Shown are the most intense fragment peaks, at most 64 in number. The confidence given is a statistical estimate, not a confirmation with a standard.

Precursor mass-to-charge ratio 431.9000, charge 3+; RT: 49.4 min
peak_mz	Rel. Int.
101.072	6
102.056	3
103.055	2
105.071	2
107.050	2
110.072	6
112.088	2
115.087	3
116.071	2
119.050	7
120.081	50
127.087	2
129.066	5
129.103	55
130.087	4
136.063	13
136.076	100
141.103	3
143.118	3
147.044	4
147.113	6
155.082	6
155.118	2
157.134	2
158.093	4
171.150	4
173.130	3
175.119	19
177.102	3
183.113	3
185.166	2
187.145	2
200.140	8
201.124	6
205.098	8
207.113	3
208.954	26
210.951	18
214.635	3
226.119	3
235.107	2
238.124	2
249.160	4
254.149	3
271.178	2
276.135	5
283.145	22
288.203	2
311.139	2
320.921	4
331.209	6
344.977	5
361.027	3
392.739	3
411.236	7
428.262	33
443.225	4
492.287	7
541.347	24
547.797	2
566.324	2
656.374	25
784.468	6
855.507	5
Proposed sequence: YFGAAKDLPGVR
Confidence: strong, 90%
Calculated mass: 1292.6877 Da
Explained intensity: 63%
Protein match: Pre-mRNA-splicing factor ISY1 homolog (ISY1, Q9ULR0)
Observed mass: 1292.678 Da
Marked peaks:
175.119: y1
331.209: y3
428.262: y4
214.635: y4++
541.347: y5
271.178: y5++
656.374: y6
784.468: y7
392.739: y7++
855.507: y8
492.287: y10++
311.139: b2
158.093: y1-NH3
411.236: y4-NH3
283.145: a2
101.072: int GA-CO
127.087: int PG-CO
129.066: int GA
155.082: int PG
177.102: int FG-CO
200.140: int AK
205.098: int FG
254.149: int PGV
276.135: int FGA
112.088: imm R-NH3
120.081: imm F
136.076: imm Y

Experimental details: Sample species: Homo sapiens. Digestion was done with trypsin. The fragmentation method was HCD.